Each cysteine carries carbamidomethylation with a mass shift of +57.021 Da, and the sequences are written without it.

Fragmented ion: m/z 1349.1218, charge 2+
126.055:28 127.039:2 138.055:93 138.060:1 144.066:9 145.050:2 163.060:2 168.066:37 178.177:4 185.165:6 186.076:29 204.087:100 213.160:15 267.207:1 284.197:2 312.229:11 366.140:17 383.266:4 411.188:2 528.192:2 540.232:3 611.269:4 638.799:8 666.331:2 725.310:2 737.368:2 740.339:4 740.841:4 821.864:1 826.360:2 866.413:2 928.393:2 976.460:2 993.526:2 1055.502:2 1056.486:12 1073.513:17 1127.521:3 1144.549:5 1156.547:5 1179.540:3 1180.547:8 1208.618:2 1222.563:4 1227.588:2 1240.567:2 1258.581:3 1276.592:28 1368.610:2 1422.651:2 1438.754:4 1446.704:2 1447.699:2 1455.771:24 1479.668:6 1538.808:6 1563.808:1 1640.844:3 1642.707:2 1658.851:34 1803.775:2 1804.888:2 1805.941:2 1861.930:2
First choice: VLVAPPSEEAN(+1241.45)TTK (strong, 90%)
Molecular formula: C111H185N19O57
Calculated mass: 2696.2162 Da
Error: +4.8 ppm
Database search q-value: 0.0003
Protein match: Excitatory amino acid transporter 2 (Slc1a2, P43006)
Residues: 195-208
Observed mass: 2696.229 Da
Annotated peaks: 138.055 = oxonium HexNAc fragment, 144.066 = oxonium HexNAc fragment, 168.066 = oxonium HexNAc-2H2O, 185.165 = a2+, 186.076 = oxonium HexNAc-H2O, 204.087 = oxonium HexNAc, 213.160 = b2+, 284.197 = LVA internal, 312.229 = b3+, 366.140 = oxonium HexHexNAc, 383.266 = b4+, 411.188 = PPSE internal, 528.192 = oxonium Hex2HexNAc, 540.232 = PPSEE internal, 611.269 = PPSEEA internal, 976.460 = y9+, 993.526 = b10+, 1055.502 = y10-H2O+, 1056.486 = y10-NH3+, 1073.513 = y10+, 1127.521 = y11-NH3+, 1144.549 = y11+, 1208.618 = b12+, 1455.771 = Y0+, 1658.851 = Y1+, 1861.930 = Y2+

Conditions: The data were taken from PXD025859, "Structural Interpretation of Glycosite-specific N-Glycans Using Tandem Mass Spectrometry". Experimental condition: organism: Mus musculus; material: brain; treatment: sialidase. Cleavage enzyme: trypsin. Data were collected with HCD fragmentation on Orbitrap Fusion Lumos.